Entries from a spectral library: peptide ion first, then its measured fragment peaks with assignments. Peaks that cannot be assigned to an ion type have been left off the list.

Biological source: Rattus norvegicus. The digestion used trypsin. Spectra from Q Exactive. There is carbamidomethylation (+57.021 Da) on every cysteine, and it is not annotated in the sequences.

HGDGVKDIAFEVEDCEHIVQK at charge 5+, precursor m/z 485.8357
258.146 | 43 "y2-NH3"
355.166 | 25 "b7 2+"
374.239 | 73 "y3"
411.711 | 46 "b8 2+"
438.219 | 25 "b9-H2O 2+"
447.228 | 64 "b9 2+"
457.231 | 54 "y7 2+"
466.205 | 91 "b5"
514.749 | 60 "y8 2+"
570.263 | 100 "y9-H2O 2+"
579.266 | 74 "y9 2+"
594.296 | 22 "b6"
628.796 | 23 "y10 2+"
Certainty: almost certain, 99%

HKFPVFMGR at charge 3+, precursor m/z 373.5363
110.072 | 45 "Imm-H"
120.081 | 49 "Imm-F"
158.092 | 18 "y1-NH3"
175.118 | 22 "y1"
215.114 | 17 "y2-NH3"
232.139 | 19 "y2"
255.643 | 33 "b4 2+"
266.162 | 15 "b2"
305.180 | 10 "b5 2+"
363.182 | 59 "y3"
395.216 | 19 "b3-H2O"
413.228 | 22 "b3"
510.252 | 100 "y4"
Certainty: almost certain, 99%

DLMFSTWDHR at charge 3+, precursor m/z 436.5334
104.054 | 32 "Imm-M"
120.081 | 49 "Imm-F"
159.092 | 6 "Imm-W"
175.119 | 18 "y1"
201.125 | 100 "a2"
229.118 | 19 "b2"
279.113 | 4 "internal-MF"
312.179 | 55 "y2"
348.668 | 4 "y5-H2O 2+"
392.179 | 5 "y6-H2O 2+"
427.201 | 5 "y3"
613.271 | 12 "y4"
714.325 | 5 "y5"
801.355 | 19 "y6"
948.413 | 6 "y7"
Certainty: almost certain, 99%